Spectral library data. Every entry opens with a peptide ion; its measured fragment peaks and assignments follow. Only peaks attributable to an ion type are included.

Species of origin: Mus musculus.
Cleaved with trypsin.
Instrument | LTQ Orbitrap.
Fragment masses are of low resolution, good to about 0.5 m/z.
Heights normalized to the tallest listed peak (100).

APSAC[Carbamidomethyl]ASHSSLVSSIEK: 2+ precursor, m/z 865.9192
1456.79, 3 b15 M+1
1455.65, 3 b15
1405.58, 3 y13 M+1
1404.58, 3 y13
1255.59, 4 b13
1245.68, 4 y12 M+1
1244.56, 6 y12
1174.74, 5 y11 M+1
1173.73, 9 y11
1169.55, 7 b12 M+1
1168.50, 15 b12
1150.55, 3 b12-H2O
1087.62, 3 y10 M+1
1086.55, 6 y10
1069.39, 3 b11
950.55, 4 y9 M+1
949.55, 7 y9
857.18, 31 prec-H2O^2+
782.29, 22 b8
773.07, 8 y15-H2O^2+
764.34, 5 b8-H2O
738.38, 7 y14^2+
728.47, 100 b15^2+
662.33, 5 y6
563.39, 13 y5
Certainty: 0.99